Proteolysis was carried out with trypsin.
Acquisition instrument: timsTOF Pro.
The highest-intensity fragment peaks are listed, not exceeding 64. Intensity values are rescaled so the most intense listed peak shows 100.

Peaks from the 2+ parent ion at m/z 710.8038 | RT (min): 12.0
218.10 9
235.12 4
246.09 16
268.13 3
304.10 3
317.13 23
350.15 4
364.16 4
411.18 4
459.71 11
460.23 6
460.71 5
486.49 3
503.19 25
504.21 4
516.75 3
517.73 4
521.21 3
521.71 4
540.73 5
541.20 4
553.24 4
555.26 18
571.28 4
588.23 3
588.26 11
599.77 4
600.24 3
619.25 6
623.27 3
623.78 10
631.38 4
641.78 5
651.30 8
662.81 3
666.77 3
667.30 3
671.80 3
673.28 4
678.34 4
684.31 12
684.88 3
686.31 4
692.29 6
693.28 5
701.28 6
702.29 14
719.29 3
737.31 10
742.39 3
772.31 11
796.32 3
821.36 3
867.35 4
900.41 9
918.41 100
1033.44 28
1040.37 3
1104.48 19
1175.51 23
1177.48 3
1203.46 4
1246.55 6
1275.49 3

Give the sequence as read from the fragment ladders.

The precursor ion at m/z 710.8038 carries charge 2+, so its neutral mass is 1419.593 Da.

y series | from C-terminus | start H2O + H+ (19.018):
y(n) 555.26: +536.24 = a gap, left open
y(n) 684.31: +129.05 = E
y(n) 821.36: +137.05 = H
y(n) 918.41: +97.05 = P
y(n) 1033.44: +115.03 = D
y(n) 1104.48: +71.04 = A
y(n) 1175.51: +71.03 = A
y(n) 1246.55: +71.04 = A
The gap from the last y ion to the whole peptide (MH+) is 174.05, which corresponds to C(+71.04)

For the b series, read from the N-terminus and start from a proton (1.007):
b2 246.09: +245.08 = a mass that would fit A + C(+71.04), or M + N
b3 317.13: +71.04 = A
b(n) 503.19: +186.06 = a mass that would fit W, or A + D, or E + G
b(n) 600.24: +97.05 = P
b(n) 737.31: +137.07 = H
b(n) 1203.46: +466.15 = a gap, left open
What remains between the final b ion and the whole peptide (MH+, less water)? 199.13 = a mass that would fit A + K

The complement of y 555.26 lies 337.11 from b 1203.46: a mass that would fit C(+71.04) + Y

Partial sequence: C[Propionamide]AAADPHE{337.11}{199.13}.

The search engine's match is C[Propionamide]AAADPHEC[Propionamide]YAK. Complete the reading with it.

C[Propionamide]Y weighs 337.110, for the gap of 337.11.
AK weighs 199.132, for the gap of 199.13.
Its calculated mass is 1419.591 Da, and the precursor gives 1419.593.

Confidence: 0.99
Interpreted peaks:
- 218.10: a2
- 235.12: int. PH
- 246.09: b2
- 304.10: int. EC[Propionamide]
- 317.13: b3
- 350.15: int. DPH
- 364.16: int. PHE
- 411.18: y6++
- 459.71: y7++
- 503.19: b5
- 555.26: y4
- 588.26: y10++
- 600.24: b6
- 623.78: y11++
- 684.31: y5
- 701.28: int. PHEC[Propionamide]Y
- 702.29: p-NH3++
- 719.29: b7-H2O
- 737.31: b7
- 772.31: int. PHEC[Propionamide]YA
- 821.36: y6
- 900.41: y7-H2O
- 918.41: y7
- 1033.44: y8
- 1104.48: y9
- 1175.51: y10
- 1203.46: b10
- 1246.55: y11